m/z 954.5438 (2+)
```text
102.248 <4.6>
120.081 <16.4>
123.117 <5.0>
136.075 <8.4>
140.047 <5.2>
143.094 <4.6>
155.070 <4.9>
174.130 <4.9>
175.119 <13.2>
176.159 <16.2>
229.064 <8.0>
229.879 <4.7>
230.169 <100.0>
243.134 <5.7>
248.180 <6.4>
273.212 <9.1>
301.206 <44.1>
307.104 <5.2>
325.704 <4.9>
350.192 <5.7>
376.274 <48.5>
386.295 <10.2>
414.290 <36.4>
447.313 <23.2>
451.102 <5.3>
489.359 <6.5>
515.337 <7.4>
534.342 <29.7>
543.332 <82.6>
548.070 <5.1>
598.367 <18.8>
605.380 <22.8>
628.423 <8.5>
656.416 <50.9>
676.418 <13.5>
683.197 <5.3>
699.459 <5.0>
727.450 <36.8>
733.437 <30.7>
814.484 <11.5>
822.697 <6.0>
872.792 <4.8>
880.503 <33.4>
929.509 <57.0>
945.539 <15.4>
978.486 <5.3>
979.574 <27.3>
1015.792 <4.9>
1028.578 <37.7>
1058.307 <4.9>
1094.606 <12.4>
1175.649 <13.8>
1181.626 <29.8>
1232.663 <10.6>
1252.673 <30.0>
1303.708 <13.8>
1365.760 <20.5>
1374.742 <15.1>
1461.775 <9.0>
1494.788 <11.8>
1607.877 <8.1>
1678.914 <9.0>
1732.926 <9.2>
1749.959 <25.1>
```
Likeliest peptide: [TMT6plex]-ALELASDVFGAASAK[TMT6plex] [high, 99%]
Mods: a TMT 6/10/11-plex tag on the N-terminus and a TMT 6/10/11-plex tag on K15
Formula: C80[13C]8H144N18[15N]2O26
Monoisotopic mass: 1907.0770 Da
Error: -2.1 ppm
Share of listed intensity explained: 82%
Cleavages seen: 14 of 14
Source protein: VWFA domain-containing protein (NEMVEDRAFT_v1g207953, A7S7E3)
Taxon: Nematostella vectensis
Neutral mass: 1907.073 Da
Order not fixed by the main ion series: none
Fragment ions: y1 = 376.274, y2 = 447.313, y3 = 534.342, y4 = 605.380, y5 = 676.418, y6 = 733.437, y7 = 880.503, y8 = 979.574, y9 = 1094.606, y10 = 1181.626, y11 = 1252.673, y12 = 1365.760, y13 = 1494.788, y14 = 1607.877, b1 = 301.206, b2 = 414.290, b3 = 543.332, b4 = 656.416, b5 = 727.450, b6 = 814.484, b7 = 929.509, b8 = 1028.578, b9 = 1175.649, b10 = 1232.663, b11 = 1303.708, b12 = 1374.742, b13 = 1461.775, a1 = 273.212, a2 = 386.295, a3 = 515.337, a4 = 628.423, a5 = 699.459, parent-H2O^2 = 945.539, int. LE = 243.134, imm F = 120.081, whole tag = 230.169

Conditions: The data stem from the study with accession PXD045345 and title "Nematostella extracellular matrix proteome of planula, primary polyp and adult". The specimen is from Nematostella vectensis. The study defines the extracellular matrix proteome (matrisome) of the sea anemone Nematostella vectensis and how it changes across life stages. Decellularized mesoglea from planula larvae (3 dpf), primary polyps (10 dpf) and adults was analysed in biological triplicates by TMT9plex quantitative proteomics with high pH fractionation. The proteins underwent trypsin digestion. Analysis was carried out on Q Exactive.